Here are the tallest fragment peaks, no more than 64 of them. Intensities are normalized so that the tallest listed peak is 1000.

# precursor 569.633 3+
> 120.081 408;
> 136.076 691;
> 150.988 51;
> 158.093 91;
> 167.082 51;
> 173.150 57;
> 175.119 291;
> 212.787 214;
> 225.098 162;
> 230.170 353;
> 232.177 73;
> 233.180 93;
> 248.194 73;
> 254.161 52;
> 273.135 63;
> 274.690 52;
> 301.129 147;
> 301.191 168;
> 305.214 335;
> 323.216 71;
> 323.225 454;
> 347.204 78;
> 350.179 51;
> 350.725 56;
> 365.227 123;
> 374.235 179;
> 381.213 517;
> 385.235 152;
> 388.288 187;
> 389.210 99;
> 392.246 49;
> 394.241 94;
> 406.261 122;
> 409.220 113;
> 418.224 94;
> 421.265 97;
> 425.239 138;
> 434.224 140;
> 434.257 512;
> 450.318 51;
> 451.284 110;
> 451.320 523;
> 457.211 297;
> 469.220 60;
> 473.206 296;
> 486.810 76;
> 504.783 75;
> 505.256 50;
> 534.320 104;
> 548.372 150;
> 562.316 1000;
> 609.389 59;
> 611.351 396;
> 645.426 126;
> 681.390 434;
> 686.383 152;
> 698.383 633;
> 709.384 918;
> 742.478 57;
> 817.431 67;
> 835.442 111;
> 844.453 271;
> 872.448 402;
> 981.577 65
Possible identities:
1) (tmtpro)-EQFYHSC(cam)K(tmtpro)	near certain
PTMs: a TMTpro tag on the N-terminus, carbamidomethylation on C7 and a TMTpro tag on K8; Chemical formula: C64[13C]14H117N15[15N]4O21S; Bonds covered: 7 of 7; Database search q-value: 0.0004; Taxon: Mus musculus; Neutral mass: 1705.877 Da; Residues whose order the peaks leave open: none
Peak labels:
120.08 → F immonium
136.08 → Y immonium
225.10 → internal HS
273.14 → internal YH-28
301.13 → internal YH
305.21 → cleaved tag
406.26 → a1
409.22 → y4-18^2+
418.22 → y4^2+
434.26 → b1
451.32 → y1
505.26 → b5^2+
534.32 → a2
562.32 → b2
611.35 → y2
681.39 → a3
698.38 → y3
709.38 → b3
817.43 → y4-18
835.44 → y4
844.45 → a4
872.45 → b4

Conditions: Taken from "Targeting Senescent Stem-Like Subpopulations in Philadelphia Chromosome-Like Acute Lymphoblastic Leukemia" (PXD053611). The sample is from Mus musculus. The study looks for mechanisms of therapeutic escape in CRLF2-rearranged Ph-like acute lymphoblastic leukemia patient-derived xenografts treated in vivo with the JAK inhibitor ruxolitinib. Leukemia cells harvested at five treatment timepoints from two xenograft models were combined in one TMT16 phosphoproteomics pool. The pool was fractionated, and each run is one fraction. Sample details: run type: fraction series; material: leukemia cells from xenograft; health: CRLF2-rearranged Ph-like B-cell acute lymphoblastic leukemia; treatment: ruxolitinib in vivo; extract: TiO2 phosphopeptide enrichment; mixed channels: ruxolitinib 0, 3, 7, 28, 56 days in two xenograft models; fraction: 16. The protein sample was treated with trypsin for digestion. The fragmentation method was HCD, and the measurements were made on Q Exactive HF.